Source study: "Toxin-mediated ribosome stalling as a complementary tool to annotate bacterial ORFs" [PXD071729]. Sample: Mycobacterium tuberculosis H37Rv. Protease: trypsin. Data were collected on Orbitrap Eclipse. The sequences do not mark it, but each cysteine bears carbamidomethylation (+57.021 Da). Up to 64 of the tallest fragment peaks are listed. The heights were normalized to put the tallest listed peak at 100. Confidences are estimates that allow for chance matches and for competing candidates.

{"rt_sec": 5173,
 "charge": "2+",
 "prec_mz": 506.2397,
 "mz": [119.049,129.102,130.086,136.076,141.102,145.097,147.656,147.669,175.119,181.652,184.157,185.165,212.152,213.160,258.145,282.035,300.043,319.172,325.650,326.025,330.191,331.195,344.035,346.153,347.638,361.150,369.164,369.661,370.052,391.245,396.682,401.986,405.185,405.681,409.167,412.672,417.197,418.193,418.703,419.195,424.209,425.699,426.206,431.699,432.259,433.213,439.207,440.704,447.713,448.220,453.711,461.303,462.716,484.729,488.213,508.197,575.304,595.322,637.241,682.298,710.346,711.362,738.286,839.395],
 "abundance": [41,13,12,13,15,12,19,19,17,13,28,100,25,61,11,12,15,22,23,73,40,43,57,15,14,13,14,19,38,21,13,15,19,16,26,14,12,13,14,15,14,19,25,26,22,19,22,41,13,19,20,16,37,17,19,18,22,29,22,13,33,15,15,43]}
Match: ATEDYISGR (prob. 90%)
Formula: C42H66N12O17
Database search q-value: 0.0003
Protein match: Phosphate import ATP-binding protein PstB 1 (pstB1, P9WQL1)
Neutral mass: 1010.465 Da
Peak identities: 839.395: y7, 710.346: y6, 595.322: y5, 432.259: y4, 319.172: y3, 175.119: y1, 136.076: Imm-Y, 145.097: a2